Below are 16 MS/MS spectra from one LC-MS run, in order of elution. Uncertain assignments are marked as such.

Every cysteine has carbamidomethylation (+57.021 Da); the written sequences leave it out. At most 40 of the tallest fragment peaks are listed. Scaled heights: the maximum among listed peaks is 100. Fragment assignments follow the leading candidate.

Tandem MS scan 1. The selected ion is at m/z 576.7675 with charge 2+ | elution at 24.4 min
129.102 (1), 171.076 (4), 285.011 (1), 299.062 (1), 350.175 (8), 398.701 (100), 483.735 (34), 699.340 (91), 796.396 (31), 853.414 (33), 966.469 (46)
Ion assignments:
  699.340 y7
  350.175 y7^2
  796.396 y8 +P
  398.701 y8^2
  853.414 y9 +G
  966.469 y10 +P(ox)
  483.735 y10^2
  171.076 int. P(ox)G
Rank 1: GEP(ox)GPP(ox)GPAGER
Probability: 35%
Other contenders: none close

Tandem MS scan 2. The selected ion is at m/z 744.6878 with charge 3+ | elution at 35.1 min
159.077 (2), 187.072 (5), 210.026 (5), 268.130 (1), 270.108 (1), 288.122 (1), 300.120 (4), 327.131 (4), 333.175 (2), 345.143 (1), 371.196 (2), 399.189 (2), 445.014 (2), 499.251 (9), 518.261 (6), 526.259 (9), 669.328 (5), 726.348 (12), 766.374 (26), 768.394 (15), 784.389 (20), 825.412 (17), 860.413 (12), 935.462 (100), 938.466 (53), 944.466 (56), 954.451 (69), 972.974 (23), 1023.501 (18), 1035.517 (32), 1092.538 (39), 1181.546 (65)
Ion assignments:
  333.175 y3 +GEK
  768.394 y8
  825.412 y9 +G
  938.466 y10 +P(ox)
  1035.517 y11 +P
  518.261 y11^2
  1092.538 y12 +G
  944.466 y20^2
  972.974 y21^2 +G
  1023.501 y22^2 +T
  187.072 b2 +GE
  288.122 b3 +T
  345.143 b4 +G
  935.462 y20-H2O^2
  270.108 b3-H2O
  327.131 b4-H2O
  159.077 a2
  268.130 int. GPP(ox)
  300.120 int. P(ox)GE
  399.189 int. P(ox)GEV
Rank 1: GETGP(ox)AGRP(ox)GEVGPP(ox)GPP(ox)GPAGEK
Probability: 15%
Other contenders: GETGPAGRP(ox)GEVGP(ox)P(ox)GPP(ox)GPAGEK (prob. 10%); GETGPAGRP(ox)GEVGPP(ox)GPP(ox)GP(ox)AGEK (prob. 5%)
The doubt is over which residue is modified.

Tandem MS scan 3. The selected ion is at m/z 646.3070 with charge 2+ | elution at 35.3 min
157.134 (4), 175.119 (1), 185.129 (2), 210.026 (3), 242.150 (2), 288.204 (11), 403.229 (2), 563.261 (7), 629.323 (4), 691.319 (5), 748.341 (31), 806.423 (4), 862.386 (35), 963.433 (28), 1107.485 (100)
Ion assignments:
  175.119 y1 +R
  288.204 y2 +I
  403.229 y3 +D
  563.261 y4 +C
  691.319 y5 +Q
  748.341 y6 +G
  862.386 y7 +N
  963.433 y8 +T
  1107.485 y10 +GS
  185.129 b2 +AL
  242.150 b3 +G
  157.134 a2
Rank 1: ALGSTNGQCDIR
Probability: 99%
Other contenders: none close
Precursor error: +0.6 ppm; Matched intensity: 95%; From protein: Laminin subunit gamma-1 (LAMC1, P11047); Protein's organism: Homo sapiens; Peptide ends: one end was not made by the enzyme; Residues the ladder does not order: A1-L2

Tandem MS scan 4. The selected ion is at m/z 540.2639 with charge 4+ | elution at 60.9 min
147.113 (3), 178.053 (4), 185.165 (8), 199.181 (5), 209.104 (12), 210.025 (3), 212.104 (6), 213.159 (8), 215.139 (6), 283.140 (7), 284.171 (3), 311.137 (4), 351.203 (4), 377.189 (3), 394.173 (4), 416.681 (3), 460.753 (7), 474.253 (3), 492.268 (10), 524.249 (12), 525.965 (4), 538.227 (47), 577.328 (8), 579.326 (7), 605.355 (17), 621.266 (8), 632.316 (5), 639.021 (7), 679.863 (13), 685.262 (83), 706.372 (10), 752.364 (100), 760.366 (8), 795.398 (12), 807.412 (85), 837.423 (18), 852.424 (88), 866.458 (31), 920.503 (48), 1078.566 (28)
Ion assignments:
  147.113 y1 +K
  284.171 y2 +H
  492.268 y4 +HA
  605.355 y5 +L
  807.412 y7 +SD
  920.503 y8 +L
  460.753 y8^2
  1078.566 y10 +SA
  209.104 b2 +AH
  212.104 b4^2 +VD
  538.227 b5 +D
  685.262 b6 +M(ox)
  679.863 y13-H2O^2
  621.266 b6-CH4SO
  283.140 int. PNA
Rank 1: AHVDDM(ox)PNALSALSDLHAHK
Probability: 98%
Other contenders: none close
Precursor error: -0.4 ppm; Matched intensity: 51%; From protein: Hemoglobin subunit alpha (HBA1, P69905); Protein's organism: Homo sapiens; Peptide ends: one end was not made by the enzyme; Residues the ladder does not order: A1-H2, V3-D4, P7-L10, S11-A12, S14-D15, H17-A18

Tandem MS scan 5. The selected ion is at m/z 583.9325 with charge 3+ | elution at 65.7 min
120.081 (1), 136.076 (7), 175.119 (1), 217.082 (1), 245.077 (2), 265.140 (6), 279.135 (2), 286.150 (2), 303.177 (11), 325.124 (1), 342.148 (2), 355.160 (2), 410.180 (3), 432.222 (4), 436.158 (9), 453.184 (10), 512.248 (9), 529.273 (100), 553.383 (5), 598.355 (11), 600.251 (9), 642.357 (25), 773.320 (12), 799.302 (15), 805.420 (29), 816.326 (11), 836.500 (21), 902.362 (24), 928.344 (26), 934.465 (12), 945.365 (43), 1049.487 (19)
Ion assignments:
  175.119 y1 +R
  303.177 y2 +Q
  432.222 y3 +E
  529.273 y4 +P
  265.140 y4^2
  642.357 y5 +L
  805.420 y6 +Y
  934.465 y7 +E
  1049.487 y8 +D
  325.124 b3 +(carb)-HSG
  453.184 b4 +Q
  600.251 b5 +F
  816.326 b7 +TD
  945.365 b8 +E
  286.150 y2-NH3
  512.248 y4-NH3
  436.158 b4-NH3
  342.148 b6-H2O^2
  799.302 b7-NH3
  928.344 b8-NH3
  217.082 int. TD
  245.077 int. DE
  355.160 int. PEQ
  120.081 imm(F)
  136.076 imm(Y)
Rank 1: (carb)-HSGQFTDEYLPEQR
Probability: 85%
Other contenders: none close
Precursor error: +0.1 ppm; Matched intensity: 82%; From protein: Nidogen-2 (NID2, Q14112); Protein's organism: Homo sapiens; Residues the ladder does not order: H1-G3

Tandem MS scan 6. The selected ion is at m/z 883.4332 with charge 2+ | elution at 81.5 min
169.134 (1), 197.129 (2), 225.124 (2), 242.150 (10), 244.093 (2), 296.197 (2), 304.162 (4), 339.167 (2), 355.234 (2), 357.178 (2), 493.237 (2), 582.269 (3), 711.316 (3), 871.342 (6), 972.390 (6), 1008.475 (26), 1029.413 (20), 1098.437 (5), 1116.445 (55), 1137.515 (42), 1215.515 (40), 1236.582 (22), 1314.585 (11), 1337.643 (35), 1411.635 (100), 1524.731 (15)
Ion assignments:
  582.269 y4
  711.316 y5 +E
  871.342 y6 +C
  972.390 y7 +T
  1029.413 y8 +G
  1116.445 y9 +S
  1215.515 y10 +V
  1314.585 y11 +V
  1411.635 y12 +P
  1524.731 y13 +L
  242.150 b2 +LQ
  355.234 b3 +L
  1098.437 y9-H2O
  225.124 b2-NH3
  169.134 int. PV-CO
  197.129 int. PV
  296.197 int. PVV
Rank 1: LQLPVVSGTCECFQK
Probability: 99%
Other contenders: none close
Precursor error: -1.1 ppm; Matched intensity: 67%; From protein: Perilipin-1 (PLIN1, O60240); Protein's organism: Homo sapiens; Peptide ends: one end was not made by the enzyme; Residues the ladder does not order: L1-Q2, C12-K15

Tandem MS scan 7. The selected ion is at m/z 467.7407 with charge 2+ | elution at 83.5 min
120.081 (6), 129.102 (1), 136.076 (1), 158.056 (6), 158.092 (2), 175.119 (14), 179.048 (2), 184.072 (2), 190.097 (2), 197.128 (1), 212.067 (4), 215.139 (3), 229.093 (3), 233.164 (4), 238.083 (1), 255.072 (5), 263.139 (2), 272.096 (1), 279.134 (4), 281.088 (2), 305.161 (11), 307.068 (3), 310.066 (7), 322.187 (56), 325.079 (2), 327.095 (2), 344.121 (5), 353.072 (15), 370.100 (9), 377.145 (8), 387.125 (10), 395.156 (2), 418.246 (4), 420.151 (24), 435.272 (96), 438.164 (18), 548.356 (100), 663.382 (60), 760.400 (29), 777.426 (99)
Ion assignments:
  175.119 y1 +R
  322.187 y2 +F
  435.272 y3 +L
  548.356 y4 +L
  663.382 y5 +D
  777.426 y6 +N
  158.056 b1 +(carb)-N
  272.096 b2 +N
  387.125 b3 +D
  158.092 y1-NH3
  305.161 y2-NH3
  418.246 y3-NH3
  760.400 y6-NH3
  255.072 b2-NH3
  370.100 b3-NH3
  120.081 imm(F)
Rank 1: (carb)-NNDLLFR
Probability: 90%
Other contenders: none close
Precursor error: +0.0 ppm; Matched intensity: 81%; Residues the ladder does not order: none

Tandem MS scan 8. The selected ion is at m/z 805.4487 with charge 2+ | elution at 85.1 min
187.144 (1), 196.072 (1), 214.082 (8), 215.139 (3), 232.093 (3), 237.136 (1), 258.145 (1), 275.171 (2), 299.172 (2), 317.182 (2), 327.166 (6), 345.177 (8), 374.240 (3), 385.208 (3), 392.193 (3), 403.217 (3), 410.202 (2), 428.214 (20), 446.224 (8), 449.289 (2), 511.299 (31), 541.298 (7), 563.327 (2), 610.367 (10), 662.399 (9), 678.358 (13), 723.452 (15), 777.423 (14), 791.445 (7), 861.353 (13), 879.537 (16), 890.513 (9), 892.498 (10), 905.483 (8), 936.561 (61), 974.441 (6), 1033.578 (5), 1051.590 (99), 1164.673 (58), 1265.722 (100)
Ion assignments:
  275.171 y2 +QK
  374.240 y3 +V
  511.299 y4 +H
  610.367 y5 +V
  723.452 y6 +L
  879.537 y8 +GV
  936.561 y9 +G
  1051.590 y10 +D
  1164.673 y11 +L
  1265.722 y12 +T
  232.093 b2 +(carb)-ST
  345.177 b3 +I
  446.224 b4 +T
  258.145 y2-NH3
  1033.578 y10-H2O
  214.082 b2-H2O
  327.166 b3-H2O
  428.214 b4-H2O
  541.298 b5-H2O
  317.182 a3
  187.144 int. TI-CO
  215.139 int. TI
  237.136 int. VH
  449.289 int. VLVH
Rank 1: (carb)-STITLDGGVLVHVQK
Probability: 90%
Other contenders: none close
Precursor error: -0.4 ppm; Matched intensity: 81%; From protein: Fatty acid-binding protein, adipocyte (FABP4, P15090); Protein's organism: Homo sapiens; Residues the ladder does not order: S1-T2, G8-V9, Q14-K15

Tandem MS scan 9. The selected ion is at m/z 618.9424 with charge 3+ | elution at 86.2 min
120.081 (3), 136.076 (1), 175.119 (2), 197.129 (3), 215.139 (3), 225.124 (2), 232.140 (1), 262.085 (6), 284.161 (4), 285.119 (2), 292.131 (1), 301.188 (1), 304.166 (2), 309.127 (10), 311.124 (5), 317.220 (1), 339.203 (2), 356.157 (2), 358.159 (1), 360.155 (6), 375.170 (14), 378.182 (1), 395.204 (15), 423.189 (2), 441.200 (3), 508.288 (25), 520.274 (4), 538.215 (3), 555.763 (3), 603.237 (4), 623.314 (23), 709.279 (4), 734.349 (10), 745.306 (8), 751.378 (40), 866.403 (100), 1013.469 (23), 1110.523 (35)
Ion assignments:
  175.119 y1 +R
  232.140 y2 +G
  395.204 y3 +Y
  508.288 y4 +I
  623.314 y5 +D
  751.378 y6 +Q
  866.403 y7 +D
  1013.469 y8 +F
  1110.523 y9 +P
  555.763 y9^2
  358.159 b3 +ELD
  745.306 b7
  378.182 y3-NH3
  734.349 y6-NH3
  225.124 b2-H2O
  441.200 b4-H2O
  215.139 a2
  360.155 int. PFD
  120.081 imm(F)
  136.076 imm(Y)
Rank 1: ELDTDGNPFDQDIYGR
Probability: 99%
Other contenders: none close
Precursor error: -0.8 ppm; Matched intensity: 81%; From protein: Serpin H1 (SERPINH1, P50454); Protein's organism: Homo sapiens; Peptide ends: one end was not made by the enzyme; Residues the ladder does not order: E1-D3, T4-N7

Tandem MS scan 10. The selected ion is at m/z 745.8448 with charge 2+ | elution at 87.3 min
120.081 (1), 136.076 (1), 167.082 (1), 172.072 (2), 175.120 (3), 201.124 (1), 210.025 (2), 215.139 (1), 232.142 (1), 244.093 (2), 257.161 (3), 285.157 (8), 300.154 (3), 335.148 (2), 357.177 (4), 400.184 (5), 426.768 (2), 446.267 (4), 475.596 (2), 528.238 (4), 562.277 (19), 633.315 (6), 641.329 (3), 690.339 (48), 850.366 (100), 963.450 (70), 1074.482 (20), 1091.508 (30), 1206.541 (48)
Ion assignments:
  175.120 y1 +R
  335.148 y2 +C
  562.277 y5 +GGL
  633.315 y6 +A
  690.339 y7 +G
  850.366 y8 +C
  963.450 y9 +L
  1091.508 y10 +Q
  1206.541 y11 +D
  172.072 b2 +(carb)-GA
  285.157 b3 +L
  400.184 b4 +D
  528.238 b5 +Q
  641.329 b6 +L
  1074.482 y10-NH3
  257.161 a3
  244.093 int. DQ
  300.154 int. ALD
  357.177 int. LDQ
Rank 1: (carb)-GALDQLCGAGGLCR
Probability: 85%
Other contenders: none close
Precursor error: -1.0 ppm; Matched intensity: 96%; From protein: Laminin subunit alpha-5 (LAMA5, O15230); Protein's organism: Homo sapiens; Residues the ladder does not order: G1-A2, G10-L12

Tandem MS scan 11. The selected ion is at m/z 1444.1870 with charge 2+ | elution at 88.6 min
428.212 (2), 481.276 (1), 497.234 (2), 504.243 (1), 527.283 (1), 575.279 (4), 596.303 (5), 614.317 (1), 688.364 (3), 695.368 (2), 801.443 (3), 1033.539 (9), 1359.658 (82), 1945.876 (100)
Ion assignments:
  504.243 y4
  575.279 y5 +A
  688.364 y6 +L
  801.443 y7 +L
  1033.539 y9 +MT
  428.212 b5
  527.283 b6 +V
  614.317 b7 +S
  596.303 b7-H2O
  695.368 b8-H2O
Rank 1: VAAAN(deam)VSVTQPESTGDPNNMTLLAEEAR with an M+1 precursor
Probability: 55%
Other contenders: VAAANVSVTQPESTGDPNN(deam)MTLLAEEAR with an M+1 precursor (prob. 20%); VAAANVSVTQPESTGDPN(deam)NMTLLAEEAR with an M+1 precursor (prob. 10%)
From protein: Laminin subunit gamma-1 (LAMC1, P11047); Protein's organism: Homo sapiens

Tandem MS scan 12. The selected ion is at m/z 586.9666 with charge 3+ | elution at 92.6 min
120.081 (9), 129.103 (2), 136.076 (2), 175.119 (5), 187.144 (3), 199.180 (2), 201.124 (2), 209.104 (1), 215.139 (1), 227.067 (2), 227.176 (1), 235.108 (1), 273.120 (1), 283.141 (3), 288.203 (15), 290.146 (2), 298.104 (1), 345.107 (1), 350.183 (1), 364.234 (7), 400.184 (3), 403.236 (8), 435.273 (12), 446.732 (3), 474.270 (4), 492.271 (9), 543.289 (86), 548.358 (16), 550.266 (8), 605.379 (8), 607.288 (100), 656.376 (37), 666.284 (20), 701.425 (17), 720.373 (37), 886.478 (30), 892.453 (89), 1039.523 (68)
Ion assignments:
  175.119 y1 +R
  290.146 y2 +N(deam)
  550.266 y4 +M(ox)L
  607.288 y5 +G
  720.373 y6 +L
  227.176 b2 +LL
  364.234 b3 +H
  435.273 b4 +A
  548.358 b5 +L
  605.379 b6 +G
  892.453 b9 +GDD
  446.732 b9^2
  1039.523 b10 +F
  273.120 y2-NH3
  543.289 y5-CH4SO
  656.376 y6-CH4SO
  199.180 a2
  209.104 int. HA
  345.107 int. GGDD
  120.081 imm(F)
Rank 1: LLHALGGDDFLGM(ox)LN(deam)R
Probability: 99%
Other contenders: none close
Precursor error: +0.5 ppm; Matched intensity: 80%; From protein: Prenylcysteine oxidase 1 (PCYOX1, Q9UHG3); Protein's organism: Homo sapiens; Residues the ladder does not order: G7-D9, M13-L14

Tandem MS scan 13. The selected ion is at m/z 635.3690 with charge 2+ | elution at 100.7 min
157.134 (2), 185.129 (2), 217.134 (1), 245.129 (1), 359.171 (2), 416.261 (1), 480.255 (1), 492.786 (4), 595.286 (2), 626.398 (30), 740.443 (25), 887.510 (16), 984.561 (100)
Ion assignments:
  416.261 y4
  626.398 y6 +PL
  740.443 y7 +N
  887.510 y8 +F
  984.561 y9 +P
  492.786 y9^2
  185.129 b2 +AL
  157.134 a2
  217.134 int. PF-CO
  245.129 int. PF
  359.171 int. PFN
Rank 1: ALTPFNPLAGLR
Probability: 99%
Other contenders: none close
Precursor error: -0.5 ppm; Matched intensity: 98%; From protein: 1-acylglycerol-3-phosphate O-acyltransferase ABHD5 (ABHD5, Q8WTS1); Protein's organism: Homo sapiens; Peptide ends: one end was not made by the enzyme; Residues the ladder does not order: A1-L2, P7-L8, A9-R12

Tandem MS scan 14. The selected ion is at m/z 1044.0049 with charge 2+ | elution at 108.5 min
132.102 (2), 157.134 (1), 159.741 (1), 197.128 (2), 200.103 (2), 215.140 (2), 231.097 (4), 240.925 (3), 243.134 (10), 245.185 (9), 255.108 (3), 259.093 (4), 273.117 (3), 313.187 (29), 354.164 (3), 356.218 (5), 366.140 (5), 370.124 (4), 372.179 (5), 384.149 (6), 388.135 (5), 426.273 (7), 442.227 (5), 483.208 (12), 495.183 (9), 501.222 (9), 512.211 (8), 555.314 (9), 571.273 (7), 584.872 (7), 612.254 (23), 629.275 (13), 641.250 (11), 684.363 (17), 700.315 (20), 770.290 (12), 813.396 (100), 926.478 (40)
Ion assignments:
  132.102 y1 +I
  245.185 y2 +L
  313.187 b3 +IAQ
  426.273 b4 +L
  555.314 b5 +E
  684.363 b6 +E
  813.396 b7 +E
  926.478 b8 +L
  356.218 y3-H2O
  157.134 a2
  200.103 int. AQ
  215.140 int. LE-CO
  231.097 int. TE
  243.134 int. LE
  259.093 int. EE
  354.164 int. LEE-H2O
  370.124 int. EEE-H2O
  372.179 int. LEE
  388.135 int. EEE
  442.227 int. AQLE
  501.222 int. LEEE
Rank 1: IAQLEEELEEEQGNTELI
Probability: 90%
Other contenders: none close
Precursor error: -0.1 ppm; Matched intensity: 66%; From protein: Myosin-9 (MYH9, P35579); Protein's organism: Homo sapiens; Peptide ends: one end was not made by the enzyme; Residues the ladder does not order: I1-Q3, E9-E16

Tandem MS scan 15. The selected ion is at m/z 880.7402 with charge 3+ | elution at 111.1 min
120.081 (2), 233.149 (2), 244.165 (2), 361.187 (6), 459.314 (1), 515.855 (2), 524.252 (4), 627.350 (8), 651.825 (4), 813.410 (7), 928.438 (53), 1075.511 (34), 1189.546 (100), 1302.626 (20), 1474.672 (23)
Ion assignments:
  233.149 y2 +TI
  627.350 b5
  813.410 b7 +GE
  928.438 b8 +D
  1075.511 b9 +F
  1189.546 b10 +N
  1302.626 b11 +L
  651.825 b11^2
  1474.672 b13 +GD
  120.081 imm(F)
Rank 1: RLLEDGEDFNLGDALDSSNSMQTI
Probability: 90%
Other contenders: none close
Precursor error: -1.3 ppm; Matched intensity: 94%; From protein: Keratin, type I cytoskeletal 18 (KRT18, P05783); Protein's organism: Homo sapiens; Peptide ends: one end was not made by the enzyme; Residues the ladder does not order: R1-D5, G6-E7, G12-D13, A14-Q22, T23-I24

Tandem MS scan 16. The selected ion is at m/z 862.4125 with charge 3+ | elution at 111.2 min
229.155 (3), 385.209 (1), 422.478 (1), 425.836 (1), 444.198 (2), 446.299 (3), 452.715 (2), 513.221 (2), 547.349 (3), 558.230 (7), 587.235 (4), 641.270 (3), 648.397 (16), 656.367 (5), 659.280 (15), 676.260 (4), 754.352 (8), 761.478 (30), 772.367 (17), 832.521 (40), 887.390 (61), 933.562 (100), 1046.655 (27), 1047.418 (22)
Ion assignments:
  446.299 y4
  547.349 y5 +T
  648.397 y6 +T
  761.478 y7 +L
  832.521 y8 +A
  933.562 y9 +T
  1046.655 y10 +L
  558.230 b4
  659.280 b5 +T
  772.367 b6 +L
  887.390 b7 +D
  444.198 b7^2
  1047.418 b8 +C
  676.260 b11^2 +CGS
  641.270 b5-H2O
  754.352 b6-H2O
Rank 1: (carb)-TFHETLDCCGSSTLTALTTSVLK
Probability: 90%
Other contenders: none close
Precursor error: +0.3 ppm; Matched intensity: 95%; From protein: CD81 antigen (CD81, P60033); Protein's organism: Homo sapiens; Residues the ladder does not order: T1-E4, C9-S11, S12-T13, S20-K23

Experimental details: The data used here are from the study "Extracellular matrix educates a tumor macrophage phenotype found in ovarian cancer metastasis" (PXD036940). The analysed material came from Homo sapiens. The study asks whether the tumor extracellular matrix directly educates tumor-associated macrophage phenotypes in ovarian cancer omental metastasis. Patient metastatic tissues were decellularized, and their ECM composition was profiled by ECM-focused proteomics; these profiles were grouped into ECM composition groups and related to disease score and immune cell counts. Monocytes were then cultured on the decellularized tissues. The sample: clinical group: ovarian cancer metastasis; extract: ECM enrichment, urea solubilization, trypsin digest. The proteins had been digested by trypsin. Instrument | Q Exactive.